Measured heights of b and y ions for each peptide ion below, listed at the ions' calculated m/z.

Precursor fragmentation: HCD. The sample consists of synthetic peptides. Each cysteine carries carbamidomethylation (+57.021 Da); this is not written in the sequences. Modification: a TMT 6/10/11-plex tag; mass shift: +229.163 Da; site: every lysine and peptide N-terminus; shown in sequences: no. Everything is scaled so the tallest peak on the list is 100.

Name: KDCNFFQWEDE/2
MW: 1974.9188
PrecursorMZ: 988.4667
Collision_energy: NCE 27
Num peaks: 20
148.060 1 y1
263.087 3 y2
392.130 2 y3
562.302 12 b5^2
578.209 9 y4
587.428 5 b1
635.836 22 b6^2
699.866 100 b7^2
702.455 16 b2
706.268 6 y5
792.905 42 b8^2
853.336 3 y6
857.427 73 b9^2
862.486 1 b3
914.940 72 b10^2
976.529 5 b4
1123.597 7 b5
1270.665 11 b6
1274.478 1 y9
1398.724 10 b7

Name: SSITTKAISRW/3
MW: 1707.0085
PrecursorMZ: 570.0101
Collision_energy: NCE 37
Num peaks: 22
205.097 9 y1
317.202 14 b1
361.198 4 y2
404.234 20 b2
448.230 9 y3
495.308 4 y6^2
517.318 25 b3
538.839 54 b6^2
545.832 6 y7^2
561.314 5 y4
574.358 100 b7^2
596.356 12 y8^2
618.366 12 b4
630.900 53 b8^2
632.352 16 y5
652.898 17 y9^2
674.416 50 b9^2
696.414 26 y10^2
719.414 6 b5
989.609 5 y6
1090.657 3 y7
1191.705 9 y8

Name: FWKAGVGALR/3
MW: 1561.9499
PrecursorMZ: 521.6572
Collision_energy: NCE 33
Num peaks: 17
175.119 56 y1
288.203 1 y2
377.239 16 b1
416.262 6 y4
460.792 17 b3^2
496.310 12 b4^2
500.827 15 y8^2
515.330 5 y5
524.821 23 b5^2
563.318 4 b2
572.352 9 y6
574.355 13 b6^2
593.867 41 y9^2
602.866 42 b7^2
638.384 100 b8^2
643.389 12 y7
694.926 56 b9^2

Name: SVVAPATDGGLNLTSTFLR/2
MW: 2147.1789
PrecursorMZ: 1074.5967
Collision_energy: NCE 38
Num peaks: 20
175.119 16 y1
317.202 55 b1
416.271 89 b2
435.271 5 y3
515.339 100 b3
586.376 72 b4
623.351 5 y5
724.399 5 y6
754.466 6 b6
837.483 5 y7
970.541 12 b8
1084.584 4 b10
1121.631 4 y10
1178.653 53 y11
1293.680 9 y12
1394.727 7 y13
1465.765 6 y14
1562.817 37 y15
1633.854 16 y16
1732.923 7 y17

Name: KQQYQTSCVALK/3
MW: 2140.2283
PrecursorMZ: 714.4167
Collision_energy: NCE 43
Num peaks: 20
294.218 12 b1^2
358.247 29 b2^2
376.276 100 y1
422.276 66 b3^2
489.360 52 y2
503.808 29 b4^2
560.397 63 y3
567.837 38 b5^2
587.428 24 b1
618.361 15 b6^2
659.465 17 y4
661.877 11 b7^2
715.487 11 b2
741.892 6 b8^2
819.496 7 y5
843.545 13 b3
906.528 10 y6
1006.609 4 b4
1007.576 10 y7
1134.667 2 b5

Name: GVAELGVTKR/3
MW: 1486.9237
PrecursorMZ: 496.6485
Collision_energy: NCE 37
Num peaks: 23
175.119 53 y1
266.692 3 y2^2
287.192 10 b1
317.216 5 y3^2
366.750 2 y4^2
386.260 21 b2
395.261 7 y5^2
451.803 95 y6^2
457.297 35 b3
516.324 4 y7^2
551.843 19 y8^2
586.340 100 b4
601.377 16 y9^2
633.424 6 y3
657.413 31 b9^2
699.424 13 b5
756.445 49 b6
789.514 13 y5
855.514 9 b7
902.598 8 y6
956.561 5 b8
1031.641 4 y7
1102.678 9 y8

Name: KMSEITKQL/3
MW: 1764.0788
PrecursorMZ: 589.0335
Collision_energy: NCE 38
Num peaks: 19
132.102 4 y1
260.160 5 y2
294.218 21 b1^2
359.737 13 y4^2
403.254 21 b3^2
467.775 86 b4^2
524.316 27 y7^2
574.841 23 b6^2
587.428 7 b1
617.418 20 y3
718.469 37 b2
753.470 4 b7^2
805.501 100 b3
831.550 17 y5
934.543 11 b4
960.593 5 y6
1047.625 14 y7
1148.675 4 b6
1178.665 7 y8

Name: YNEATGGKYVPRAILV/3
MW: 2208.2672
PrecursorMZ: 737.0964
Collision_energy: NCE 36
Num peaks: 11
231.170 20 y2
393.234 40 b1
636.319 40 b3
640.356 40 b8^2
668.445 60 y6
707.356 20 b4
721.888 80 b9^2
751.966 20 y12^2
771.422 100 b10^2
787.485 40 y13^2
909.028 40 y15^2

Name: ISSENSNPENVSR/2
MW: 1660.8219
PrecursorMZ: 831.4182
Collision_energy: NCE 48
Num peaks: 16
175.119 100 y1
262.151 23 y2
343.254 69 b1
361.219 14 y3
430.286 49 b2
475.262 45 y4
517.318 31 b3
604.305 3 y5
646.361 47 b4
701.358 31 y6
760.404 35 b5
815.401 5 y7
847.436 23 b6
902.433 7 y8
961.479 27 b7
1016.476 6 y9

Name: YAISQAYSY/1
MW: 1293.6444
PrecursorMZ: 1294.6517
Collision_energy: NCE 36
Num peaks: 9
269.113 2 y2
393.234 58 b1
464.271 100 b2
577.355 44 b3
664.387 34 b4
792.445 38 b5
863.482 21 b6
1026.546 5 b7
1113.578 1 b8

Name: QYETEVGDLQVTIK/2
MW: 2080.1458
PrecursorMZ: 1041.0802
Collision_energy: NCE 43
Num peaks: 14
358.229 100 b1
376.276 74 y1
489.360 23 y2
521.292 34 b2
590.407 24 y3
650.335 45 b3
689.476 7 y4
751.382 24 b4
880.425 34 b5
930.619 3 y6
979.493 6 b6
1036.515 3 b7
1151.542 16 b8
1264.626 2 b9